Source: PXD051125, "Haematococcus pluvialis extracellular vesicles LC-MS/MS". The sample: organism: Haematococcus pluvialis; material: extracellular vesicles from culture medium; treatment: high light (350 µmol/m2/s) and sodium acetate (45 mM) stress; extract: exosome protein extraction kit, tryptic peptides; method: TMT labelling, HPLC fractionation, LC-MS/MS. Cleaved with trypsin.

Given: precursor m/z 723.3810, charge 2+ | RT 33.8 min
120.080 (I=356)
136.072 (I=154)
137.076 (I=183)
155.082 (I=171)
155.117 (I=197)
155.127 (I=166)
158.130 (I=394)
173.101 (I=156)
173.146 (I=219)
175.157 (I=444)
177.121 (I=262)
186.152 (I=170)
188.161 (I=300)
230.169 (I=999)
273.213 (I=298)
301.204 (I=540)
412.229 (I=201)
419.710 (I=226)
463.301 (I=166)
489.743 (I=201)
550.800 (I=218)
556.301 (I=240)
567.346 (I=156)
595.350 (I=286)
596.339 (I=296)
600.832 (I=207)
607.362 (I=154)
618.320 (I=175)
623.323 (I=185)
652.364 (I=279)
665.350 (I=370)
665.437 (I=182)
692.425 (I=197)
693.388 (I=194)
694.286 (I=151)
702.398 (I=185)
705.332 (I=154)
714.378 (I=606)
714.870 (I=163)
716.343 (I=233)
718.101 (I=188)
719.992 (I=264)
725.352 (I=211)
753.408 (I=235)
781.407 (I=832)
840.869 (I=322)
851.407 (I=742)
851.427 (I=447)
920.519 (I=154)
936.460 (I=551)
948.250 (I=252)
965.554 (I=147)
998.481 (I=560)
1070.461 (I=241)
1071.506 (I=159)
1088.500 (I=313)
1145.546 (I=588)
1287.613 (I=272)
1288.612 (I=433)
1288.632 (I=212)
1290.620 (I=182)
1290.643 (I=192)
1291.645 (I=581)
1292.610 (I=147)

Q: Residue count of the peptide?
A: Peptide length = 8 residues.

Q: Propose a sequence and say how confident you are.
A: [TMT6plex]-AFFGEC[Carbamidomethyl]EK[TMT6plex], probability 0.99

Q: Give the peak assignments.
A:
mz,ion
120.080,immonium F
230.169,cleaved tag
273.213,a1
301.204,b1
567.346,a3
595.350,b3
652.364,b4
665.350,y3
714.378,p-H2O 2+
714.870,p-NH3 2+
753.408,a5
781.407,b5
851.407,y5
998.481,y6
1070.461,b7
1145.546,y7

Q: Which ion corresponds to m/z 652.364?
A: m/z 652.364 = b4; the first 4 residues (AFFG), charge 1+.